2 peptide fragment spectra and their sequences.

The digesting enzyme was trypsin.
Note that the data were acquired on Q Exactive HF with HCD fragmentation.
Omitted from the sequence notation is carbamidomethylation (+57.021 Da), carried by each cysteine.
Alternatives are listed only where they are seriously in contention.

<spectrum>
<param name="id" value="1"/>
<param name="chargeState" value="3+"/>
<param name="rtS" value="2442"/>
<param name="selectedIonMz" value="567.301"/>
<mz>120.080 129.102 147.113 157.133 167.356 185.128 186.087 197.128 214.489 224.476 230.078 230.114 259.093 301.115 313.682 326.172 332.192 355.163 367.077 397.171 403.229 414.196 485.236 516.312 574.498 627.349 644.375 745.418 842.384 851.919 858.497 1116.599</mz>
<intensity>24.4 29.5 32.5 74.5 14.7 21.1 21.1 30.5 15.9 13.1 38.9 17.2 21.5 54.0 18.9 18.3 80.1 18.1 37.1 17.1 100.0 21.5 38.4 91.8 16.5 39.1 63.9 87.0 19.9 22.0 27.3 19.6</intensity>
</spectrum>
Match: ALDNAVEELTQIAGQK (confidence 99%)
Identified fragments: {"y4+": 403.229, "y5+": 516.312, "y7+": 745.418, "y3+": 332.192, "a2+": 157.133, "y6+": 644.375, "internal DNA": 301.115, "y6-NH3+": 627.349, "internal DN": 230.078, "b5+": 485.236, "y1+": 147.113, "y1-H2O+": 129.102, "y8+": 858.497, "internal EE": 259.093, "b4+": 414.196, "internal NA": 186.087, "b2+": 185.128, "b8+": 842.384, "y10+": 1116.599, "internal TQ": 230.114, "b4-NH3+": 397.171}

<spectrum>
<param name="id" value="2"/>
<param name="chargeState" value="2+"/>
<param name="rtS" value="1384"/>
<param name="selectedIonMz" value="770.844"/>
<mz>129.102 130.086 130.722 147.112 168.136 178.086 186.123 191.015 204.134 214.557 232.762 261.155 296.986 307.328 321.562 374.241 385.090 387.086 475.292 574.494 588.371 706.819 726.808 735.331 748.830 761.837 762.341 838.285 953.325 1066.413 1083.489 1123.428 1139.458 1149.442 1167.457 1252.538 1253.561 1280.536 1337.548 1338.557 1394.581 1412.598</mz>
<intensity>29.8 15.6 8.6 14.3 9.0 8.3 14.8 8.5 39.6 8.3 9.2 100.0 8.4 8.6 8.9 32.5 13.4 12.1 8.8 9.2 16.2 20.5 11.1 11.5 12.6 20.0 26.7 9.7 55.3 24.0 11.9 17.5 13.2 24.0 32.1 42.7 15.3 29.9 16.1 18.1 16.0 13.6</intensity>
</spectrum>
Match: AGGGTNNEDDLTLGGK plus a sodium ion in place of a proton (+21.982 Da), site not determined (confidence 90%)
Identified fragments: {"y3+": 261.155, "b10+": 953.325, "a13+": 1252.538, "y2+": 204.134, "y4+": 374.241, "b12+": 1167.457, "b13+": 1280.536, "y1-H2O+": 129.102, "prec-NH3++": 762.341, "b12-H2O+": 1149.442, "b11+": 1066.413, "y14++": 706.819, "prec-H2O++": 761.837, "y13-NH3+": 1338.557, "y6+": 588.371, "b14+": 1337.548, "b15+": 1394.581, "y1-NH3+": 130.086, "y2-H2O+": 186.123, "y1+": 147.112, "a12+": 1139.458, "y10+": 1083.489, "y15++": 735.331, "y15-NH3++": 726.808, "b9+": 838.285, "y5+": 475.292}